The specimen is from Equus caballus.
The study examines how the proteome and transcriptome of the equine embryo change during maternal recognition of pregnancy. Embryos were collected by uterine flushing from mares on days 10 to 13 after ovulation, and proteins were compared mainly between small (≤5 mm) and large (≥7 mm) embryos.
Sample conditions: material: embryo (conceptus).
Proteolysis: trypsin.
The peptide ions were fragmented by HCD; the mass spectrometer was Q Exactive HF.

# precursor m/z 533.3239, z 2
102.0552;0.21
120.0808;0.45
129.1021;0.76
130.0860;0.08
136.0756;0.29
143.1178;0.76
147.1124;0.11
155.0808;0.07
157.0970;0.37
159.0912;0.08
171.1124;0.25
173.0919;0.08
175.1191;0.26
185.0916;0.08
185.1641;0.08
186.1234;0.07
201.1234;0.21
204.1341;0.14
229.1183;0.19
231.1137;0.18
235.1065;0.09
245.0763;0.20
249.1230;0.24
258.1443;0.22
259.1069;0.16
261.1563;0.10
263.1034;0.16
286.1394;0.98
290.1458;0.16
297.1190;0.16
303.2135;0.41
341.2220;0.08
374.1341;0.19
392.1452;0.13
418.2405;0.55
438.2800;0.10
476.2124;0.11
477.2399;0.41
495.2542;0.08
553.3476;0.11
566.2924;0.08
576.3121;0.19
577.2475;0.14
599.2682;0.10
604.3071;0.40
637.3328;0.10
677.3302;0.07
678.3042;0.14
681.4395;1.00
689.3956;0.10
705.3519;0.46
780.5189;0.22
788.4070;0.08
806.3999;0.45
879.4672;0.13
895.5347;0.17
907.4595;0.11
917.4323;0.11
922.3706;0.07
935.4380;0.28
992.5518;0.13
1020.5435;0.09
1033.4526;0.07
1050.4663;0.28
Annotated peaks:
y1 +K 147.1124
y6 681.4395
y6 2+ 341.2220
y8 +DV 895.5347
b1 +[Carbamidomethyl]-I 171.1124
b2 +D 286.1394
y1-H2O 129.1021
y1-NH3 130.0860
a1 143.1178
a2 258.1443
PALR internal 438.2800
Top candidate: [Carbamidomethyl]-IDVPALRPK - 80%